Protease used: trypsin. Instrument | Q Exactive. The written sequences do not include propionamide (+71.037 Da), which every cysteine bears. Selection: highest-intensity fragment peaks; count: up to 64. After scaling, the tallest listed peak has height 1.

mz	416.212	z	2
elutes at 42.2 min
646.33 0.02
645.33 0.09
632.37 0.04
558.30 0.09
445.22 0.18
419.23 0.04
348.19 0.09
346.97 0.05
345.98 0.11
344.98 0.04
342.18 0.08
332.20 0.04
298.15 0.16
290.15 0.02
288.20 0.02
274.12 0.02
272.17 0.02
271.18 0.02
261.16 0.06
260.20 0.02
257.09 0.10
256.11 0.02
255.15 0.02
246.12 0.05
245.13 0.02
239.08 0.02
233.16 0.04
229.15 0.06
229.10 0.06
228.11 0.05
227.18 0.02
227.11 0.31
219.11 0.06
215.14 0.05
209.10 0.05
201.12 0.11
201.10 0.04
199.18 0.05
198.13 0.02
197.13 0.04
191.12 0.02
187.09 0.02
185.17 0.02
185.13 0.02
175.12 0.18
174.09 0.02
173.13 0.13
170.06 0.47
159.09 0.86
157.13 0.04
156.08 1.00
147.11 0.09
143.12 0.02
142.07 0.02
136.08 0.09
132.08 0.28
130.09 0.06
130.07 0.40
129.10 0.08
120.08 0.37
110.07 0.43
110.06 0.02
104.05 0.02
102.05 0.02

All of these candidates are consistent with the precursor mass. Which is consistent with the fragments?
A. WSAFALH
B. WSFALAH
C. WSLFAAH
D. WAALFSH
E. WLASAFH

C

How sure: 0.99
What each peak is: 156.08 [y1] | 227.11 [y2] | 298.15 [y3] | 445.22 [y4] | 558.30 [y5] | 645.33 [y6] | 274.12 [b2] | 209.10 [y2-H2O] | 256.11 [b2-H2O] | 246.12 [a2] | 173.13 [internal-SL-CO] | 191.12 [internal-FA-CO] | 201.12 [internal-SL] | 219.11 [internal-FA] | 233.16 [internal-LF-CO] | 261.16 [internal-LF] | 290.15 [internal-FAA] | 332.20 [internal-LFA] | 348.19 [internal-SLF] | 419.23 [internal-SLFA] | 110.07 [immonium H] | 120.08 [immonium F] | 159.09 [immonium W]